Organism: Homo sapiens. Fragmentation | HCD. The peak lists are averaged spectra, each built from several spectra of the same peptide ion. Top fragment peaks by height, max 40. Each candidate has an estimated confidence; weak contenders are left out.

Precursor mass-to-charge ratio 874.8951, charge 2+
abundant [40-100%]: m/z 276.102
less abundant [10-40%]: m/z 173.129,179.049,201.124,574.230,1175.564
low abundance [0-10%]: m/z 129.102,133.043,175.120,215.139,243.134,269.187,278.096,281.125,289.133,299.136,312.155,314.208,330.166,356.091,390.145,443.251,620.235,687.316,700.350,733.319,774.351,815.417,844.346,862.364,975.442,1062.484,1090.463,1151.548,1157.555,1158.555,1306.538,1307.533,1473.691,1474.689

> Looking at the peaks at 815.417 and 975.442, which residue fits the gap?
Observed difference: 160.025. Matching residue: cysteine (C) with carbamidomethylation. Residue mass: 160.031.

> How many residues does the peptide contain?
15 amino acid residues.

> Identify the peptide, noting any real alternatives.
SLLESEDC[+57.0215]KLPSNPC[+57.0215]
Confidence: firm
Alternatives: none

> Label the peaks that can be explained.
y1 179.049, y2 276.102, y3 390.145, y5 574.230, y6 687.316, y7 815.417, y8 975.442, y9 1090.463, y11 1306.538, b2 201.124, b3 314.208, b4 443.251, b7 774.351, b9 1062.484, b10 1175.564, b13 1473.691, b10-H2O 1157.555, a2 173.129, LE-CO internal 215.139, LE internal 243.134, PSN-H2O internal 281.125, C[+57.0215]K internal 289.133, PSN internal 299.136, LES-H2O internal 312.155, LES internal 330.166, immonium C(cam) 133.043, b10-H2O 13C 1158.555, y11 13C 1307.533, b13 13C 1474.689

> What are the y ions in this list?
y1, y2, y3, y5, y6, y7, y8, y9 and y11.

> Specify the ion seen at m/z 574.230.
What appears at m/z 574.230 is y5, namely the last 5 residues (PSNPC), charge 1+.